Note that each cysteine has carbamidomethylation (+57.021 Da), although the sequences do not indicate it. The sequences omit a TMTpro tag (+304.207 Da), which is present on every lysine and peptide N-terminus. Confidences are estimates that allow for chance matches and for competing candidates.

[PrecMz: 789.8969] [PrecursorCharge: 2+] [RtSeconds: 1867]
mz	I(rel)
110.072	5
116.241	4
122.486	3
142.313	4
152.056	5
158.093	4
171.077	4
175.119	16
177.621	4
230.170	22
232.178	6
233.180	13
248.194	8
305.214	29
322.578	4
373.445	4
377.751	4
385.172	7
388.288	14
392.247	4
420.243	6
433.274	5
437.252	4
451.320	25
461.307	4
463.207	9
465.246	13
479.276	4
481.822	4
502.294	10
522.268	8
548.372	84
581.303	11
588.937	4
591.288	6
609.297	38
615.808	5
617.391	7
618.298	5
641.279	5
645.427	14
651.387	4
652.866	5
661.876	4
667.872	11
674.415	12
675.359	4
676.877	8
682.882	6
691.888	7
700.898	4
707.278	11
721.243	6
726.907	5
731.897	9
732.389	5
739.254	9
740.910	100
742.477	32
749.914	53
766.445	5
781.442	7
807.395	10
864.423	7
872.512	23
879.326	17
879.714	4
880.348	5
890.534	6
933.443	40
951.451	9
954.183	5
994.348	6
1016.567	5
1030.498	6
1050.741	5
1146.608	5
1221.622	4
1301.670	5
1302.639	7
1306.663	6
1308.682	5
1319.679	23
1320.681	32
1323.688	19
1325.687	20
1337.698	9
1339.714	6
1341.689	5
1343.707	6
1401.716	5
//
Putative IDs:
1. CGSPTGS[Phospho]PK - 0.99
Formula: C51[13C]14H110N13[15N]4O23PS
Calculated mass: 1577.7770 Da
Mass error: +1.4 ppm
Cleavages seen: 7 of 8
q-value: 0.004
Observed mass: 1577.779 Da
Cleavage: one end was not made by the enzyme
Ions assigned:
305.214: intact tag
437.252: a1
451.320: y1
465.246: b1
522.268: b2
548.372: y2
581.303: a3
591.288: b3-H2O
609.297: b3
617.391: y3-H3PO4
674.415: y4-H3PO4
740.910: precursor-H3PO4 2+
807.395: b5
864.423: b6
872.512: y6-H3PO4
933.443: b7-H3PO4
1016.567: y8-H3PO4
1030.498: b8-H3PO4

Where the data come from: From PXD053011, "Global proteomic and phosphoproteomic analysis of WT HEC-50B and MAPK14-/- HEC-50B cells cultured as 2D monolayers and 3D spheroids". Species: Homo sapiens. Recorded for this sample: strain: HEC-50B; material: cells; time: 12 days culture; extract: phosphopeptides (Fe-NTA enrichment); mixed conditions: wild type and MAPK14 knockout, 2D monolayer and 3D spheroid; fraction: 1. Digestion protease: trypsin. The peptide ions were fragmented by HCD; the mass spectrometer was Orbitrap Exploris 480.